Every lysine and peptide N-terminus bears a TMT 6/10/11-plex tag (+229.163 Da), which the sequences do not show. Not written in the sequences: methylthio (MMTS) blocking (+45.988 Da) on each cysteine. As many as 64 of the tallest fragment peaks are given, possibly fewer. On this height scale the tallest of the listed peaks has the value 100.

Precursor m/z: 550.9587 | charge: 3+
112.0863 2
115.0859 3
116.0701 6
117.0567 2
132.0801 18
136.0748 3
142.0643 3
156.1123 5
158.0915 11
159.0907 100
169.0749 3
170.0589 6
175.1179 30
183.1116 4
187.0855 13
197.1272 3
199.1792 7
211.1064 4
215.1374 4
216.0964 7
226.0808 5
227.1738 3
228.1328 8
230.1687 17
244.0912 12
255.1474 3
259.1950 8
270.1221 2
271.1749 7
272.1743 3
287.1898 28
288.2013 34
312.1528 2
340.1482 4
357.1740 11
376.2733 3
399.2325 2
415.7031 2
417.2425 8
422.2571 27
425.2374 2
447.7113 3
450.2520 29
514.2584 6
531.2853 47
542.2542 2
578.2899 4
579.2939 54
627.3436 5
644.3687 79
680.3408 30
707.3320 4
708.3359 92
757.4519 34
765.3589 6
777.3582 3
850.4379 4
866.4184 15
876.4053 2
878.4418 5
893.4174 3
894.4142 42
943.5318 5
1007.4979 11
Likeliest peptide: GYEEWLLNEIR - 99%
Elemental formula: C73[13C]4H116N17[15N]O22 | Monoisotopic mass: 1649.8616 Da | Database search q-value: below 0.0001 | Residues whose order the peaks leave open: none
Fragment ions: {"112.0863": "imm R-NH3", "136.0748": "imm Y", "158.0915": "y1-NH3+", "159.0907": "imm W", "175.1179": "y1+", "199.1792": "LL-CO internal", "216.0964": "NE-CO internal", "226.0808": "NE-H2O internal", "227.1738": "LL internal", "228.1328": "LN internal", "230.1687": "tag ion", "244.0912": "NE internal", "259.1950": "a1+", "271.1749": "y2-NH3+", "287.1898": "b1+", "288.2013": "y2+", "357.1740": "LNE internal", "399.2325": "y3-H2O+", "417.2425": "y3+", "422.2571": "a2+", "450.2520": "b2+", "514.2584": "y4-NH3+", "531.2853": "y4+", "579.2939": "b3+", "627.3436": "y5-NH3+", "644.3687": "y5+", "680.3408": "a4+", "708.3359": "b4+", "757.4519": "y6+", "866.4184": "a5+", "876.4053": "b5-H2O+", "894.4142": "b5+", "943.5318": "y7+", "1007.4979": "b6+"}

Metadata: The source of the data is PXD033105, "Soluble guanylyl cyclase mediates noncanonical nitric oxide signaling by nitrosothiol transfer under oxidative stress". Species in the dataset: Mus musculus and Rattus norvegicus. Digest: trypsin. Run on Q Exactive HF.